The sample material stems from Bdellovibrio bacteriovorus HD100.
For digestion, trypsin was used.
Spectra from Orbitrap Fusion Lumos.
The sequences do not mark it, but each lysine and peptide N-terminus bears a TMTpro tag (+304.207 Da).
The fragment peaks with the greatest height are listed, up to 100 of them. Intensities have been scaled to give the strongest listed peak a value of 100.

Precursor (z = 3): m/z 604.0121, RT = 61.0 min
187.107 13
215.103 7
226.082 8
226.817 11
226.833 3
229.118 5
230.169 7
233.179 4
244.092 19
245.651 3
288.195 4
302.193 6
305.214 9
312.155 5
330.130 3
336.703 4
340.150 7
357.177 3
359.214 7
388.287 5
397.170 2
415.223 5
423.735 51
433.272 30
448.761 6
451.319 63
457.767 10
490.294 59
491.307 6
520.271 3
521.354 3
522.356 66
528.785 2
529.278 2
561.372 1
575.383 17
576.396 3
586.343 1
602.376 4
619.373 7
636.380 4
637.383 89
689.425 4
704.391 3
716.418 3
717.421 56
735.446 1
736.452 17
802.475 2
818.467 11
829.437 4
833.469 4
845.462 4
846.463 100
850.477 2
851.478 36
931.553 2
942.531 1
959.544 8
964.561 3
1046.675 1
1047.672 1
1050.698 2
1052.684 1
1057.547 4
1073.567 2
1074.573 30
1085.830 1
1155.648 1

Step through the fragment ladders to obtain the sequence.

At charge 3+, a precursor m/z of 604.0121 gives a neutral mass of 1809.014 Da.

y ions read from the C-terminal end; the starting point is water plus a proton (19.018):
y1 451.319: +432.301 = K(+304.21)
y2 522.356: +71.037 = A
y3 637.383: +115.027 = D
y4 736.452: +99.069 = V
y5 851.478: +115.026 = D
y6 964.561: +113.083 = L/I
From the last y ion to the intact peptide (MH+): 845.46 = unidentified residues

b ladder as read from the N-terminus, with a proton (1.007) as the base:
b1 433.272: +432.265 = Q with the terminal +304.21
b2 490.294: +57.022 = G
b4 717.421: +227.127 = a gap that fits A + R, or L/I + N, or Q + V (order open)
b5 846.463: +129.042 = E
b6 959.544: +113.081 = L/I
b7 1074.573: +115.029 = D

Partial sequence: QG(227.127 Da)ELDVDAK. Mass does not tell L from I, so L stands for either.

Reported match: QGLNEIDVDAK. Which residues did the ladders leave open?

227.127 Da is LN, whose residues add up to 227.127.
Calculated mass 1809.013 Da; observed 1809.014 Da.

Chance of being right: 0.99
Fragment matches:
  187.107 internal DV-CO
  215.103 internal DV
  226.082 internal NE-H2O
  229.118 internal ID
  244.092 internal NE
  305.214 cleaved tag
  330.130 internal DVD
  357.177 internal LNE
  433.272 b1
  451.319 y1
  490.294 b2
  522.356 y2
  575.383 a3
  619.373 y3-H2O
  637.383 y3
  689.425 a4
  717.421 b4
  736.452 y4
  818.467 a5
  829.437 b5-NH3
  833.469 y5-H2O
  846.463 b5
  851.478 y5
  931.553 a6
  959.544 b6
  964.561 y6
  1057.547 b7-NH3
  1074.573 b7